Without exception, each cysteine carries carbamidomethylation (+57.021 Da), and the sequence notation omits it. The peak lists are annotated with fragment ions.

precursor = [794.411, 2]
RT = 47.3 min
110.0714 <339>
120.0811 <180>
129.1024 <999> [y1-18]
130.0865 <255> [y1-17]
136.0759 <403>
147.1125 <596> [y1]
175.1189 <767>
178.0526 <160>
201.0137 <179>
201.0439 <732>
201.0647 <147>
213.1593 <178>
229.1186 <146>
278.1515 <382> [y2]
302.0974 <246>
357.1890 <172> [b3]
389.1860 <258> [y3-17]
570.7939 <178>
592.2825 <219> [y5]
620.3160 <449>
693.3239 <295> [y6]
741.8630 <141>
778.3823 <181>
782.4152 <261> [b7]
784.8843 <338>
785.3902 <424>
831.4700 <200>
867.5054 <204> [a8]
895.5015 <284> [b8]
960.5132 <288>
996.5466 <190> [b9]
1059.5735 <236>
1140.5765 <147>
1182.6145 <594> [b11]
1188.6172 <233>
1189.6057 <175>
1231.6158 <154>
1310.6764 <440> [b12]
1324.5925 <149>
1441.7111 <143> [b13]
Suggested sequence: AREPLTNITGEQMK (secure)
Theoretical neutral mass: 1586.8086 Da | Cleavages seen: 7 of 13 | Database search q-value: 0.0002 | From protein: N-acetylneuraminate lyase (GEV33_004744, A0A8J6LFD9) | Residues: 277-290 | Observed mass: 1586.807 Da

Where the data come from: Sample species: Tenebrio molitor. The study profiles the proteomes of adult yellow mealworm gonads to follow reproductive ageing. Ovaries and testes were taken from one eclosion cohort at 1, 20 and 50 days after eclosion: newly emerged adults, peak oviposition and post-peak. Recorded for this sample: material: ovary; time: 1 days post-eclosion. The protein sample was treated with trypsin for digestion. How were the spectra acquired? On Q Exactive HF, using HCD.